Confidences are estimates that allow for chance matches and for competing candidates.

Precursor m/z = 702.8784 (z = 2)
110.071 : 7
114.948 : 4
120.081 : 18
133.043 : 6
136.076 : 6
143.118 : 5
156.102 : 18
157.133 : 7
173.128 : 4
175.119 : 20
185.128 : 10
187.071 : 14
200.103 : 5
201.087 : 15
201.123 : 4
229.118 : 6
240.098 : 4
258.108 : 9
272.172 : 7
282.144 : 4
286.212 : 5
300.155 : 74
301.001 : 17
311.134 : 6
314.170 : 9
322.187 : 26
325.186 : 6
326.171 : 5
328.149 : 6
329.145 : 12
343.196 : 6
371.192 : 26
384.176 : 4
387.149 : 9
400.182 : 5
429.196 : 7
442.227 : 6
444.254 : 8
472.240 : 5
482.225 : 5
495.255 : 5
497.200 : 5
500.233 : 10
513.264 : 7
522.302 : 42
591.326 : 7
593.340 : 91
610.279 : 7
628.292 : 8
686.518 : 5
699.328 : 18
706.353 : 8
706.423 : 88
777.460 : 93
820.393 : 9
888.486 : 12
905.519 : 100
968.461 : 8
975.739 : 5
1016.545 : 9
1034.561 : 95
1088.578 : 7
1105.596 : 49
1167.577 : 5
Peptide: ADLAEQAIAK[Lactyl]FR
Confidence in the match: 90%
Modifications: lactylation on K10
Monoisotopic mass: 1403.7409 Da
Residues the ladder does not order: A1-D2
Peak assignments: 905.52 -> y7, 1034.56 -> y8, 777.46 -> y6, 593.34 -> y4, 706.42 -> y5, 300.16 -> b3, 1105.60 -> y9, 522.30 -> y3, 371.19 -> b4, 322.19 -> y2, 175.12 -> y1, 120.08 -> imm F, 699.33 -> b7, 201.09 -> internal AE, 187.07 -> b2, 888.49 -> y7-NH3, 329.15 -> internal AEQ, 185.13 -> internal LA, 500.23 -> b5, 258.11 -> internal EQ, 314.17 -> internal LAE, 1016.55 -> y8-H2O, 628.29 -> b6, 429.20 -> internal DLAE, 610.28 -> b6-H2O, 157.13 -> internal LA-CO, 1088.58 -> y9-NH3, 343.20 -> a4, 311.13 -> internal AEQ-H2O, 229.12 -> internal DL, 442.23 -> internal LAEQ, 472.24 -> a5, 400.18 -> internal AEQA, 200.10 -> internal QA, 482.23 -> b5-H2O, 240.10 -> internal EQ-H2O, 201.12 -> internal DL-CO, 282.14 -> b3-H2O

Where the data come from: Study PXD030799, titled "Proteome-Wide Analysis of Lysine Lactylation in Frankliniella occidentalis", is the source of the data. Sample species: Frankliniella sp. BIOUG14947-G11. Sample conditions: material: whole insect; extract: anti-lactyllysine immunoaffinity enrichment. The protein sample was treated with trypsin for digestion. The fragmentation method was HCD, and the measurements were made on Q Exactive HF.